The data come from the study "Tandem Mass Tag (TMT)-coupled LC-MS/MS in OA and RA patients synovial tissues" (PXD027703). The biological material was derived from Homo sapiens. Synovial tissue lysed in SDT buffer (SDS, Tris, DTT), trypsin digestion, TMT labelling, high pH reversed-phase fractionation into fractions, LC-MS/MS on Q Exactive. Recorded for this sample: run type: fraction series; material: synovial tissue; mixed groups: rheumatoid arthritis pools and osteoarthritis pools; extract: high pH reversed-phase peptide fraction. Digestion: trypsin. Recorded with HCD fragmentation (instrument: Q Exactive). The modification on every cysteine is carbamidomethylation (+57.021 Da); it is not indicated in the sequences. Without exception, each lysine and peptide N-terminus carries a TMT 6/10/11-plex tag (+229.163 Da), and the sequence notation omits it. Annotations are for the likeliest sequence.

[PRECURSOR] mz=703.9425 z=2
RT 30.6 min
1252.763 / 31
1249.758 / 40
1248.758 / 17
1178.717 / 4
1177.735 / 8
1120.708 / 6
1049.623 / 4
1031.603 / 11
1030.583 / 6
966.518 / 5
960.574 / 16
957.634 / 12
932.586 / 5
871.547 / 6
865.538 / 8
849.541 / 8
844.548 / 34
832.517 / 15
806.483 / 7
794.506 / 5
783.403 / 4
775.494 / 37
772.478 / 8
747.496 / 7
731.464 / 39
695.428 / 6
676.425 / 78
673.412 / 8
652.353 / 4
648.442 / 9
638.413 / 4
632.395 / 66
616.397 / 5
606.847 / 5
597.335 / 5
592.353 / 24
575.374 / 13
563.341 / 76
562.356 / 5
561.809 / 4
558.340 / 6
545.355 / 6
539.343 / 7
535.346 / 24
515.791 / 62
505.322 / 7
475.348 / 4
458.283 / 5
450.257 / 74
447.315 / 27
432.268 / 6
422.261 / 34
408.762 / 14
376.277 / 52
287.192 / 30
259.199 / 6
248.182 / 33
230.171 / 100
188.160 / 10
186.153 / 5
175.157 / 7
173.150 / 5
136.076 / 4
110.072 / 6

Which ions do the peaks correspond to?
y1+ +K = 376.277, y2+ +A = 447.315, y3+ +Q = 575.374, y4+ +G = 632.395, y5+ +V = 731.464, y6+ +L = 844.548, y7+ +I = 957.634, b1+ +G = 287.192, b2+ +Y = 450.257, b3+ +I = 563.341, b4+ +L = 676.425, b5+ +V = 775.494, b6+ +G = 832.517, b7+ +Q = 960.574, b8+ +A = 1031.603, a1+ = 259.199, a2+ = 422.261, a3+ = 535.346, a5+ = 747.496, a7+ = 932.586, prec-NH3++ = 695.428, imm Y = 136.076, whole tag = 230.171

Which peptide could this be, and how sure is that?
* GYILVGQAK: 0.99